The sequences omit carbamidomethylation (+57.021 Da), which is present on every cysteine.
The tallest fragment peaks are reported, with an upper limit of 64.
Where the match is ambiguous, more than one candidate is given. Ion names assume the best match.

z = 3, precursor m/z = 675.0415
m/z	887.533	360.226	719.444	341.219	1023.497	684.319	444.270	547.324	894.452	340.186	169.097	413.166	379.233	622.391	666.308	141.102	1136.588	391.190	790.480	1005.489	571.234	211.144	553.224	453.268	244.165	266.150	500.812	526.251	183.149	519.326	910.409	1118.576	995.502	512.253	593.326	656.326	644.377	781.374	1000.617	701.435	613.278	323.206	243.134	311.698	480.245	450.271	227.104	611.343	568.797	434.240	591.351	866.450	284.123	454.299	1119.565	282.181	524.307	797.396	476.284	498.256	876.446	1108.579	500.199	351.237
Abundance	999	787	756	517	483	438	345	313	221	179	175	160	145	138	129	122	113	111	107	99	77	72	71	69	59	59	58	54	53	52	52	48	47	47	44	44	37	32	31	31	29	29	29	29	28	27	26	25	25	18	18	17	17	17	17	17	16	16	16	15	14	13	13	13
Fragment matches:
244.165  y2 +PK
341.219  y3 +P
454.299  y4 +L
622.391  y6 +PA
311.698  y6++
719.444  y7 +P
360.226  y7++
790.480  y8 +A
887.533  y9 +P
444.270  y9++
1000.617  y10 +L
500.812  y10++
211.144  b2 +LP
340.186  b3 +E
526.251  b5 +GE
613.278  b6 +S
684.319  b7 +A
781.374  b8 +P
894.452  b9 +L
1023.497  b10 +E
1136.588  b11 +L
323.206  y3-H2O
666.308  b7-H2O
876.446  b9-H2O
1005.489  b10-H2O
1118.576  b11-H2O
183.149  a2
498.256  a5
656.326  a7
995.502  a10
1108.579  a11
141.102  int. AP-CO
169.097  int. AP
227.104  int. PE
243.134  int. LE
266.150  int. PAP
282.181  int. APL
284.123  int. PEG
379.233  int. LPAP
413.166  int. PEGE
434.240  int. PAPPA
453.268  int. PLEL
476.284  int. PPALP
500.199  int. PEGES
547.324  int. PAPPAL
571.234  int. PEGESA
Possible sequences: {"LPEGESAPLELPAPPALPPK": "probable, 95%"}
Monoisotopic mass: 2022.1037 Da; Share of listed intensity explained: 92%

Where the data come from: The biological source of the sample is Homo sapiens. Digestion: trypsin. The fragmentation method was HCD.